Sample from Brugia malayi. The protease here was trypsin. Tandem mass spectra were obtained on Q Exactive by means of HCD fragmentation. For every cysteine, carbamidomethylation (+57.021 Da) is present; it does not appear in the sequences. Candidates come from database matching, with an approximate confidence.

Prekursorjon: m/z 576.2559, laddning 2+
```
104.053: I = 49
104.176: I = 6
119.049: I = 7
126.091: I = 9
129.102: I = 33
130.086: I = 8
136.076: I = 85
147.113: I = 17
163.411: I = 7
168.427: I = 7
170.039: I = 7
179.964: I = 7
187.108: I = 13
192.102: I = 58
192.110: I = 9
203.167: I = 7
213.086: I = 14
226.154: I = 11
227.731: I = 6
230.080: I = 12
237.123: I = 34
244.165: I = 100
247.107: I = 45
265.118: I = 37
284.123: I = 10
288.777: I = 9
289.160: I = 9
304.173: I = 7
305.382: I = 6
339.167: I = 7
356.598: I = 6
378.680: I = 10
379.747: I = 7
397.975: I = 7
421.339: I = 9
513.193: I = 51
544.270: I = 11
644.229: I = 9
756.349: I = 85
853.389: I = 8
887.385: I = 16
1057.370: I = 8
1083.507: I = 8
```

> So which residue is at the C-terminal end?
The residue is lysine (K).

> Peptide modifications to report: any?
No, none.

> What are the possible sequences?
YTMPDANDPK
Reliability: 99%

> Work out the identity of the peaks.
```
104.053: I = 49 immonium M
104.176: I = 6 unassigned
119.049: I = 7 unassigned
126.091: I = 9 unassigned
129.102: I = 33 y1-H2O
130.086: I = 8 y1-NH3
136.076: I = 85 immonium Y
147.113: I = 17 y1
163.411: I = 7 unassigned
168.427: I = 7 unassigned
170.039: I = 7 unassigned
179.964: I = 7 unassigned
187.108: I = 13 unassigned
192.102: I = 58 unassigned
192.110: I = 9 unassigned
203.167: I = 7 unassigned
213.086: I = 14 internal PD
226.154: I = 11 y2-H2O
227.731: I = 6 unassigned
230.080: I = 12 unassigned
237.123: I = 34 a2
244.165: I = 100 y2
247.107: I = 45 b2-H2O
265.118: I = 37 b2
284.123: I = 10 internal PDA
288.777: I = 9 unassigned
289.160: I = 9 unassigned
304.173: I = 7 unassigned
305.382: I = 6 unassigned
339.167: I = 7 unassigned
356.598: I = 6 unassigned
378.680: I = 10 y7++
379.747: I = 7 unassigned
397.975: I = 7 unassigned
421.339: I = 9 unassigned
513.193: I = 51 internal PDAND
544.270: I = 11 y5
644.229: I = 9 unassigned
756.349: I = 85 y7
853.389: I = 8 unassigned
887.385: I = 16 y8
1057.370: I = 8 unassigned
1083.507: I = 8 unassigned
```

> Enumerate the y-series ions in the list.
y1, y2, y5, y7 and y8.

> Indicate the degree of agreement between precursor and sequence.
The computed m/z is 576.2555; the error is therefore +0.7 ppm.